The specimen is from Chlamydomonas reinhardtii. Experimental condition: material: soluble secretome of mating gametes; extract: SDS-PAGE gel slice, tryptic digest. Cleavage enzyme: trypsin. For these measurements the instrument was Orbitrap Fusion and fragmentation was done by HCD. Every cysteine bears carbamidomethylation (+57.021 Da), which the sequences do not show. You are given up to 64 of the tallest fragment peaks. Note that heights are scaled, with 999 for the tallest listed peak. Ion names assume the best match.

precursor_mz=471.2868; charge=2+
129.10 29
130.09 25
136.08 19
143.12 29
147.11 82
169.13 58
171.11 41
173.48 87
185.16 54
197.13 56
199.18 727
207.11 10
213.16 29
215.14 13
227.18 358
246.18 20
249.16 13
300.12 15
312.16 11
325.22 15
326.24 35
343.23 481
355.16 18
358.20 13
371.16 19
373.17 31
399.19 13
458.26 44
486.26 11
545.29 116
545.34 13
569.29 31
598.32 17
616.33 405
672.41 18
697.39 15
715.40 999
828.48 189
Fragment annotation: 129.10 y1-H2O, 130.09 y1-NH3, 143.12 VA-CO internal, 147.11 y1, 169.13 PV-CO internal, 171.11 VA internal, 185.16 LV-CO internal, 197.13 PV internal, 199.18 a2, 213.16 LV internal, 227.18 b2, 246.18 y2, 300.12 SDP internal, 312.16 DPV internal, 325.22 y3-H2O, 326.24 b3, 343.23 y3, 358.20 y7^2, 371.16 ASDP internal, 373.17 VASD internal, 399.19 SDPV internal, 458.26 y4, 545.29 y5, 598.32 y6-H2O, 616.33 y6, 697.39 y7-H2O, 715.40 y7, 828.48 y8
Proposed peptides:
#1 ILVASDPVK (99%)
Modified residues: none; Formula: C43H76N10O13; Protein match: peptidylprolyl isomerase (CHLRE_03g189800v5, A8IRU6); Residues: 73-81; Species: Chlamydomonas reinhardtii; Stretches of unproven order: none